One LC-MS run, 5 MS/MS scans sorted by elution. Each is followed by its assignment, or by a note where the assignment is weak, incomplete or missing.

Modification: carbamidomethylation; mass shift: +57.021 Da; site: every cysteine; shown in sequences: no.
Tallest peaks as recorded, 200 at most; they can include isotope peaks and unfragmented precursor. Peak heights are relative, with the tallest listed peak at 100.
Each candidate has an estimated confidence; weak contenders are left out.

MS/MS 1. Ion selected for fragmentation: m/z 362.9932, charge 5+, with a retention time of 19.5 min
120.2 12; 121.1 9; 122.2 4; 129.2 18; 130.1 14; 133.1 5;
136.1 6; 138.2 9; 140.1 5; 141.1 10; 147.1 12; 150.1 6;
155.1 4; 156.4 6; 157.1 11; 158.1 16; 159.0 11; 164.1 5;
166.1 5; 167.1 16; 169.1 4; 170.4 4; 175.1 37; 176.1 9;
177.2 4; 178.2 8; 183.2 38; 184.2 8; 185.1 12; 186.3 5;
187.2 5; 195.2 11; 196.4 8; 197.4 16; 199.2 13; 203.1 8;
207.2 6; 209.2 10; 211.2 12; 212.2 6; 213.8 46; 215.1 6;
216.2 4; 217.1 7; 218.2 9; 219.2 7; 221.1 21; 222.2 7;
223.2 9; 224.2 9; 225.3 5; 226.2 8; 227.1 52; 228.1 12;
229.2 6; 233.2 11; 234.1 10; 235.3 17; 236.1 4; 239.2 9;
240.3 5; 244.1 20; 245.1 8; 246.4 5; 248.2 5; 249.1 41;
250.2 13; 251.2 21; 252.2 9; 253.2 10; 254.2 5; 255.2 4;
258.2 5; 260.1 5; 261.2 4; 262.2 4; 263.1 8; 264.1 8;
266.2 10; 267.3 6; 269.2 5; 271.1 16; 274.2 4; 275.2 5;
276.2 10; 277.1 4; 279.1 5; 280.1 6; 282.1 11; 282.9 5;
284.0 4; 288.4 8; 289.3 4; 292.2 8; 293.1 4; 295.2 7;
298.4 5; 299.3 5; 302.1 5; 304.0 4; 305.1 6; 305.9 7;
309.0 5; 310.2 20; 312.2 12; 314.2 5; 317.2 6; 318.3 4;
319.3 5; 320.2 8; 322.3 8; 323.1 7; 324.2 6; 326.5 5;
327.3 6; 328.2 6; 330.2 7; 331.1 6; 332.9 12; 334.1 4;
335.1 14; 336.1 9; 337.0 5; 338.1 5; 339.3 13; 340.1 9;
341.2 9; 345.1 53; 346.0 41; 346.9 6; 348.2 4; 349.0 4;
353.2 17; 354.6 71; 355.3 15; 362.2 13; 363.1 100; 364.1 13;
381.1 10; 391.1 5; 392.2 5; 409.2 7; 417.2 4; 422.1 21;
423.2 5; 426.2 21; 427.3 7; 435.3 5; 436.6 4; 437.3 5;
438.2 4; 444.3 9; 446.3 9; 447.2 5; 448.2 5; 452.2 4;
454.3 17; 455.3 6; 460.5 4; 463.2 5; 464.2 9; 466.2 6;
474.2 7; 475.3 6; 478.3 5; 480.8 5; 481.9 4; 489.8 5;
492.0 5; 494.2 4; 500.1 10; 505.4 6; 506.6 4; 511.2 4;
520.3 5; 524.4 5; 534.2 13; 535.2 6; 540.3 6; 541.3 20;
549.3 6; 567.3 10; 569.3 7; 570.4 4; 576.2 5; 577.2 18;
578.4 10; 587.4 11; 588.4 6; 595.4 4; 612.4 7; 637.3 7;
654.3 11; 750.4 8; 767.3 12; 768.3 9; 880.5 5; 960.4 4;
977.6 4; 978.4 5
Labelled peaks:
* 157.1 = y1-H2O+ or y2++
* 175.1 = y1+
* 213.8 = y3++
* 227.1 = b2-NH3+
* 244.1 = b2+
* 295.2 = y2-NH3+
* 312.2 = y2+
* 426.2 = y3+
* 427.3 = y3+ 13C
* 454.3 = b4+
* 455.3 = b4+ 13C
* 489.8 = y8++
* 541.3 = y4+
* 637.3 = y5-H2O+
Proposed peptides:
#1 SRPLANGHPILNN[Deamidated]NHR [tentative]
#2 SRPLANGHPILNNN[Deamidated]HR [doubtful]
#3 SRPLAN[Deamidated]GHPILNNNHR [doubtful]
Too few site-determining ions to place the modification firmly.

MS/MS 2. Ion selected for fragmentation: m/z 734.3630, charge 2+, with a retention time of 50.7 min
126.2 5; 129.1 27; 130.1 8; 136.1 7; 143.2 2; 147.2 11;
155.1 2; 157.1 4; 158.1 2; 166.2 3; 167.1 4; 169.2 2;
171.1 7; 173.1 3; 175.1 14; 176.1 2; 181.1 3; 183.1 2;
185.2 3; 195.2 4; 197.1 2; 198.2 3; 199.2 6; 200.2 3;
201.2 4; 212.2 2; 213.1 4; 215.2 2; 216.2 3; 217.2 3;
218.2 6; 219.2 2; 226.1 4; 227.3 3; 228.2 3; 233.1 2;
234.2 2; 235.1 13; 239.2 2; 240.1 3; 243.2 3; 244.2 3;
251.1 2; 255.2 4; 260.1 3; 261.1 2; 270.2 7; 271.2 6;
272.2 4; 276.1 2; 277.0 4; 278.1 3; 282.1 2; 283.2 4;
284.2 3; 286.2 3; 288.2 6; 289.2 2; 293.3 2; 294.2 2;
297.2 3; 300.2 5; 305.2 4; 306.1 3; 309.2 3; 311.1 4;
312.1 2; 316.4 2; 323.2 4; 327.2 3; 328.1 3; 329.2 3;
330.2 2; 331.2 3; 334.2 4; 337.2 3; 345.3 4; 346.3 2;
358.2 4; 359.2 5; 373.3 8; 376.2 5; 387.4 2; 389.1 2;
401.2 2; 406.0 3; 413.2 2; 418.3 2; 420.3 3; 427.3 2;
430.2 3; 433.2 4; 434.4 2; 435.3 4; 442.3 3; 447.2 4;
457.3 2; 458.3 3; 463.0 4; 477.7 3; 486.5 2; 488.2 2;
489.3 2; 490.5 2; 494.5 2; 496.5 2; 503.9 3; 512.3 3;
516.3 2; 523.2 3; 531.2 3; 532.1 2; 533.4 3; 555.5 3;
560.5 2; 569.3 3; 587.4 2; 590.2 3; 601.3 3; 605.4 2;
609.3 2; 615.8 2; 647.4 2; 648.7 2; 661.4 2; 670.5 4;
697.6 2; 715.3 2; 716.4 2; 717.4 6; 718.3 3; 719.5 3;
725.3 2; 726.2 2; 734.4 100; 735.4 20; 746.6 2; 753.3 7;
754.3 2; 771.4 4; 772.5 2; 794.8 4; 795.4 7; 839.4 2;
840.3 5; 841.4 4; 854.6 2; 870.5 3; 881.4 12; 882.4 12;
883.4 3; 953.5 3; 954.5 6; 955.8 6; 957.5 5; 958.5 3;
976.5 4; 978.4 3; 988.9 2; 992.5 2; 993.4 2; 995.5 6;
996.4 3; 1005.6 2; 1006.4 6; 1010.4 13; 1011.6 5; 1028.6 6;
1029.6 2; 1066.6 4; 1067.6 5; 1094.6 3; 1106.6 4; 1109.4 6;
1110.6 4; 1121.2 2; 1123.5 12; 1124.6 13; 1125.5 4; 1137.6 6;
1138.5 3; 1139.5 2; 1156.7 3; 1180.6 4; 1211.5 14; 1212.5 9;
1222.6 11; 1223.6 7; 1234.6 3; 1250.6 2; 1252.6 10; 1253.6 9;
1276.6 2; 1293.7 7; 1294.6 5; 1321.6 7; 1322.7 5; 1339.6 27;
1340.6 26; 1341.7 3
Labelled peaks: none made
Proposed peptides: no confident match

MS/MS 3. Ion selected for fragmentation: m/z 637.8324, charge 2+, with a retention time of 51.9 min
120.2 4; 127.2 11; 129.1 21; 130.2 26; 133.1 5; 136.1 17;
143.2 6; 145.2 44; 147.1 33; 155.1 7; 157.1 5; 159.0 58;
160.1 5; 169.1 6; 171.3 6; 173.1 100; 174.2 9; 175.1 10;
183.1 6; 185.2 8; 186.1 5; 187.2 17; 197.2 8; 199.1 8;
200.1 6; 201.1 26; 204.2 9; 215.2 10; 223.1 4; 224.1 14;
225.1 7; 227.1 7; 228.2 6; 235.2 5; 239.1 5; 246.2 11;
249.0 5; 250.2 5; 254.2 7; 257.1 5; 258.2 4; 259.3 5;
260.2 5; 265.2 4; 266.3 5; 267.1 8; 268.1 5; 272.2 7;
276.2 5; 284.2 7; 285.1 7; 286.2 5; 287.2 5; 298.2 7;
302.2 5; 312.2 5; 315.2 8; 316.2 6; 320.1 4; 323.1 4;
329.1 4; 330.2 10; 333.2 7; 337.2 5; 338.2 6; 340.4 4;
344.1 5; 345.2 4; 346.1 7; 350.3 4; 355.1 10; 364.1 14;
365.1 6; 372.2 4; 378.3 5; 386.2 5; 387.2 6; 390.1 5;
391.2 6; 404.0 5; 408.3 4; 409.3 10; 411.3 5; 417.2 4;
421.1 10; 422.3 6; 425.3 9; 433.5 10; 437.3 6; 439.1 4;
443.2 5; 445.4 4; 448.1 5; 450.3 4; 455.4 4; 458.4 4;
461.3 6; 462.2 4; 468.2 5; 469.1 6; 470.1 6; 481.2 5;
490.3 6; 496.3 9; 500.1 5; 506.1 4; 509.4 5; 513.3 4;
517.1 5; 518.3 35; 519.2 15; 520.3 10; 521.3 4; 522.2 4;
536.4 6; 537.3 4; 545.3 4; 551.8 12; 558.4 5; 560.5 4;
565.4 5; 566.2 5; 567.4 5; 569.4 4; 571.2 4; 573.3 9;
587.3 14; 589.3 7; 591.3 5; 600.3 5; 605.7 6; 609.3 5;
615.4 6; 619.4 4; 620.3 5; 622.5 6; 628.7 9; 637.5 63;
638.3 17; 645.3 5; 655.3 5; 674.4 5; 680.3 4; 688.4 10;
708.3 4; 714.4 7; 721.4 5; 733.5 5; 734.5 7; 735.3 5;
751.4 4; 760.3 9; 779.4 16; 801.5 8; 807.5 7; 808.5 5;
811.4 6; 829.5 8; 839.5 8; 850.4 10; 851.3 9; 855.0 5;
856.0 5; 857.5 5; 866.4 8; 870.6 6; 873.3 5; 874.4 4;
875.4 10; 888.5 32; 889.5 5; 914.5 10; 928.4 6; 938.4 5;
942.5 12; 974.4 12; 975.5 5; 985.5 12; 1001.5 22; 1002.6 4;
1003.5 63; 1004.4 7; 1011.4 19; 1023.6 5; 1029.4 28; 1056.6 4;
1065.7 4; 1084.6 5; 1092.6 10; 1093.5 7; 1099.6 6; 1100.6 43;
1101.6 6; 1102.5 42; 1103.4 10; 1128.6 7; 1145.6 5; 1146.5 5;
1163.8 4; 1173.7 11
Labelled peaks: none made
Proposed peptides: none found

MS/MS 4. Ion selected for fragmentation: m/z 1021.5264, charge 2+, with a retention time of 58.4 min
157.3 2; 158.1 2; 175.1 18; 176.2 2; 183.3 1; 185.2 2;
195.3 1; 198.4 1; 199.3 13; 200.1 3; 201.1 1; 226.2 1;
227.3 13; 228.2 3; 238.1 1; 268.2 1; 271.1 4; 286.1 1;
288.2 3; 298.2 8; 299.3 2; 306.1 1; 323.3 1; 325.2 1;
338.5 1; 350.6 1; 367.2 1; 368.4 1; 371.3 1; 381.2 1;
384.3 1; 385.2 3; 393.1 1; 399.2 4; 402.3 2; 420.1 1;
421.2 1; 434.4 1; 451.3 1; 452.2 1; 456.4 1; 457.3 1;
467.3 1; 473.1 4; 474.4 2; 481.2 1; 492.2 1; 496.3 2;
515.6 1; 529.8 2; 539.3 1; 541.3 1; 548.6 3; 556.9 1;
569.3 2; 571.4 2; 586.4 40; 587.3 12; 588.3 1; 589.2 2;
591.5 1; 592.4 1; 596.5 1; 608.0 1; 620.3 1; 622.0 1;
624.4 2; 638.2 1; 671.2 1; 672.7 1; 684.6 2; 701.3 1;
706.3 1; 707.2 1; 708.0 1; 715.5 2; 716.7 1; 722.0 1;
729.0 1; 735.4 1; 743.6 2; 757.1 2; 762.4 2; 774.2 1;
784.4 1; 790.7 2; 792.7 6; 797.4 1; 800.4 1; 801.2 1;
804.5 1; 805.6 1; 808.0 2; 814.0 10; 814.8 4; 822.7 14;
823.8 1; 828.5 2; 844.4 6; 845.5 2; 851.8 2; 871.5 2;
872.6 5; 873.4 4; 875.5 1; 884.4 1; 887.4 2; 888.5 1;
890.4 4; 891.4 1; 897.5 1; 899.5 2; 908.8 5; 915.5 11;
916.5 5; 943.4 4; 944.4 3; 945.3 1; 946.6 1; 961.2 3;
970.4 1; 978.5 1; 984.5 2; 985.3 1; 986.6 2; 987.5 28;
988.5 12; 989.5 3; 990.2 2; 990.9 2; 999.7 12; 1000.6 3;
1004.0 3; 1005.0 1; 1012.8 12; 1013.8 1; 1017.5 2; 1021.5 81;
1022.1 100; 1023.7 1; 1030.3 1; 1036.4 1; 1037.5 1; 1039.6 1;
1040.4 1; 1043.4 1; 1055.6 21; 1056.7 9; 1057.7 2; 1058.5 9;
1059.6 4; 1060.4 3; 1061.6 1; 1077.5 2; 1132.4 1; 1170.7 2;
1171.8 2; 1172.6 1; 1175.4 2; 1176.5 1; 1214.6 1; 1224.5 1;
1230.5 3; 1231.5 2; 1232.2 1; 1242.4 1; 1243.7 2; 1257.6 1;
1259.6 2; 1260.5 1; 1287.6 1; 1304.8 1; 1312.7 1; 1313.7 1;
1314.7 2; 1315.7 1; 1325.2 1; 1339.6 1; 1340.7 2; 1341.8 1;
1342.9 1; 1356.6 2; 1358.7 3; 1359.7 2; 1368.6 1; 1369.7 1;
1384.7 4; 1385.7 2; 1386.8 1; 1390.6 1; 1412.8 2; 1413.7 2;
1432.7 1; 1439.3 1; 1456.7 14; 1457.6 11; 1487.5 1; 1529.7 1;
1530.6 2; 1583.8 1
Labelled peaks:
* 158.1 = y1-NH3+
* 175.1 = y1+
* 199.3 = a2+
* 227.3 = b2+
* 271.1 = y2-NH3+
* 288.2 = y2+
* 298.2 = b3+
* 371.3 = a4+
* 381.2 = b4-H2O+
* 384.3 = y3-H2O+
* 385.2 = y3-NH3+
* 399.2 = b4+
* 402.3 = y3+
* 473.1 = y4+
* 496.3 = b5+
* 569.3 = y5-NH3+
* 586.4 = y5+
* 587.3 = y5+ 13C
* 701.3 = y6+
* 822.7 = y15++
* 844.4 = a8+
* 872.6 = b8+
* 887.4 = y8+
* 888.5 = y8+ 13C
* 908.8 = y17++
* 970.4 = b9-NH3+
* 984.5 = y9+
* 985.3 = y9+ 13C
* 987.5 = b9+
* 988.5 = b9+ 13C
* 1012.8 = prec-H2O++
* 1037.5 = y10-H2O+
* 1055.6 = y10+
* 1056.7 = y10+ 13C
* 1058.5 = b10+
* 1059.6 = b10+ 13C
* 1170.7 = y11+
* 1456.7 = b14+
* 1457.6 = b14+ 13C
* 1529.7 = y14-NH3+
Proposed peptides:
#1 ILATPPQEDAPSVDIANIR plus a sodium ion in place of a proton (+21.982 Da), site not determined [fairly confident]

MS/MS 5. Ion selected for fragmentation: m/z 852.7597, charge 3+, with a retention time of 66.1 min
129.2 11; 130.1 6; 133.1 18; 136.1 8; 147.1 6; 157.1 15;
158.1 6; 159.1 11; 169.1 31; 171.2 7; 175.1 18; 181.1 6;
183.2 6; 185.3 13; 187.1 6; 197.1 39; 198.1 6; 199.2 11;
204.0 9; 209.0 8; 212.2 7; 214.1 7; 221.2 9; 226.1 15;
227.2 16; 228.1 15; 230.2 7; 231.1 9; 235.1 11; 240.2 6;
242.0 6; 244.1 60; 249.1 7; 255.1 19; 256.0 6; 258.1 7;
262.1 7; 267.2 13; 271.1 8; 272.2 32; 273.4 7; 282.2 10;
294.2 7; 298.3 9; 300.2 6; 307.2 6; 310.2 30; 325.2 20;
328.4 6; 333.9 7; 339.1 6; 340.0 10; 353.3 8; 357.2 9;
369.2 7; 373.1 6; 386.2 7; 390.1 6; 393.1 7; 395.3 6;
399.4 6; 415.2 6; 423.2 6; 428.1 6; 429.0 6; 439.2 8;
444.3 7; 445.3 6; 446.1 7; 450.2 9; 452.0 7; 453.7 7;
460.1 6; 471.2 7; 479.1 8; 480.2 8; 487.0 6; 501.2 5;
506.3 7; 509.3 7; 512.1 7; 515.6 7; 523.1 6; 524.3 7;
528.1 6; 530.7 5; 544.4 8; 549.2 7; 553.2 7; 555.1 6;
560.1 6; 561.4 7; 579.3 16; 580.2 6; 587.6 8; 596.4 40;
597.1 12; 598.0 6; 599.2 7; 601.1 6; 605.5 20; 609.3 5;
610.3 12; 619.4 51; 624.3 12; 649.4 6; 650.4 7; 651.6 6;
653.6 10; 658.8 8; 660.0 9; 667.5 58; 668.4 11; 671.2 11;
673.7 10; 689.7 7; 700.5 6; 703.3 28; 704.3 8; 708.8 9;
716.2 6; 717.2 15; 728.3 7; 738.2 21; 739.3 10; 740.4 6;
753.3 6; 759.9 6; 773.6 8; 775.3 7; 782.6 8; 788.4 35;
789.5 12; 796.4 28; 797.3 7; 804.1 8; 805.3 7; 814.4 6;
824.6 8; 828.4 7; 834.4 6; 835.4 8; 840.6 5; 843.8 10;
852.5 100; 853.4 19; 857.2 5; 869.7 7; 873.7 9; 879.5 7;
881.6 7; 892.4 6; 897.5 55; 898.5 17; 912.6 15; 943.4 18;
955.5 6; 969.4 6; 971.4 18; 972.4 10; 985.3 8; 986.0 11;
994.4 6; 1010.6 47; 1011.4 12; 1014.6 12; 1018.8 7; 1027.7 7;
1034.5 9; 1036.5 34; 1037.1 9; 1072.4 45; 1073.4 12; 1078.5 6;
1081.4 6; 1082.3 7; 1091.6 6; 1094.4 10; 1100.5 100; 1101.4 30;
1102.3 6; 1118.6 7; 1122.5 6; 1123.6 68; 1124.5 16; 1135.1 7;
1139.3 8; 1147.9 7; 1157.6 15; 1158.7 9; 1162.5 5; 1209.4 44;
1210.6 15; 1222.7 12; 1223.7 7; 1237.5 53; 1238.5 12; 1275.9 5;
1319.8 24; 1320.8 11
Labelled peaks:
* 157.1 = y1-H2O+
* 175.1 = y1+
* 244.1 = b2+
* 255.1 = y2-NH3+
* 272.2 = y2+
* 357.2 = b3+
* 386.2 = y3+
* 579.3 = y5-NH3+
* 580.2 = y5-NH3+ 13C
* 596.4 = y5+
* 619.4 = b10++
* 667.5 = y6+
* 668.4 = y6+ 13C
* 717.2 = b12++
* 796.4 = y7+
* 797.3 = y7+ 13C
* 879.5 = y8-H2O+
* 897.5 = y8+
* 898.5 = y8+ 13C
* 912.6 = y16++
* 986.0 = y17++
* 1010.6 = y9+
* 1011.4 = y9+ 13C
* 1036.5 = y18++
* 1072.4 = a9+
* 1100.5 = b9+
* 1101.4 = b9+ 13C
* 1123.6 = y10+
* 1124.5 = y10+ 13C
* 1222.7 = y11+
* 1223.7 = y11+ 13C
* 1237.5 = b10+
* 1238.5 = b10+ 13C
* 1319.8 = y12+
* 1320.8 = y12+ 13C
Proposed peptides:
#1 DQLQTFSEEHPVLLTEAPLNPR with a sodium ion in place of a proton (+21.982 Da) (unlocalised) [fairly confident]

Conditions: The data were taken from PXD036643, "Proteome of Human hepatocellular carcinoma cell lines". Biological source: Homo sapiens. Proteomic profiling of nine commonly used hepatocellular carcinoma cell lines, with each cell line's digest fractionated by high-pH reversed-phase chromatography into six fractions and analysed by data-dependent LC-MS/MS. The aim is a proteome overview of the cell lines and a spectral library for DIA quantification. The runs here are the six fractions of one replicate of the HCCLM3 cell line. The sample: run type: fraction series; strain: HCCLM3; material: cultured cells; health: hepatocellular carcinoma; medium: DMEM with 10% fetal bovine serum; extract: whole-cell lysate tryptic peptides, high-pH reversed-phase fractionated; fraction: 4. Digestion enzyme: trypsin. The mass spectrometer used was Q Exactive HF, with HCD as the fragmentation method. MS2 resolution: low (0.5 m/z tolerance).